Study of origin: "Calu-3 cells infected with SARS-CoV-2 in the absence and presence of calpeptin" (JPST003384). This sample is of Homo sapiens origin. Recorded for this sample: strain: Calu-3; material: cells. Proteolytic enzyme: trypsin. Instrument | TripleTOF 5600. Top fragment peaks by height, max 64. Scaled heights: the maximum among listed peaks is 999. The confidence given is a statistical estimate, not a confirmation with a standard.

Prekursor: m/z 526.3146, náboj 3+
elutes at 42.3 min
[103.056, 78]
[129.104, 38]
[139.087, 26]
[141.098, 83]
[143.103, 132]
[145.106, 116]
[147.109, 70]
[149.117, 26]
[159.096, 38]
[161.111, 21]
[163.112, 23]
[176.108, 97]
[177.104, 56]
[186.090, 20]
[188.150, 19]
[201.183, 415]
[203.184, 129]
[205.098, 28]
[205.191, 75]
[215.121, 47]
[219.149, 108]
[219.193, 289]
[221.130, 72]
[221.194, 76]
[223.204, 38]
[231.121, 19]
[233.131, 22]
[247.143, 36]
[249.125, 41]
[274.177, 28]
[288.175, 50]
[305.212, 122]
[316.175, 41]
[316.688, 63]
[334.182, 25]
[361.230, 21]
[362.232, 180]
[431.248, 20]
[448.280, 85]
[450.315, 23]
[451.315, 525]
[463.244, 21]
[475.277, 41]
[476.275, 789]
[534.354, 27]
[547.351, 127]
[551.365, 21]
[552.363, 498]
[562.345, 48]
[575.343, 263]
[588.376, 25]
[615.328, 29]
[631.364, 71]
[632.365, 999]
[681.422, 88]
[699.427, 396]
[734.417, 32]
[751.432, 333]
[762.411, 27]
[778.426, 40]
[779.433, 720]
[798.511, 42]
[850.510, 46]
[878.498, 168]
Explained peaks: {"451.315": "y1", "552.363": "y2", "699.427": "y3", "362.232": "b1", "476.275": "b2", "575.343": "b3", "632.365": "b4", "779.433": "b5", "878.498": "b6", "534.354": "y2-H2O", "681.422": "y3-H2O", "762.411": "b5-NH3", "448.280": "a2", "547.351": "a3", "751.432": "a5", "850.510": "a6", "205.098": "int. GF", "219.149": "int. FV-CO", "247.143": "int. FV", "305.212": "intact tag"}
Best match: [iTRAQ8plex]-GNVGFVFTK[iTRAQ8plex] (confidence 99%)
Elemental formula: C60[13C]14H117N17[15N]2O18 | Monoisotopic mass: 1575.9234 Da | Share of listed intensity explained: 67% | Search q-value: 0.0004 | Precursor neutral mass: 1575.922 Da | Order not shown by the fragments: none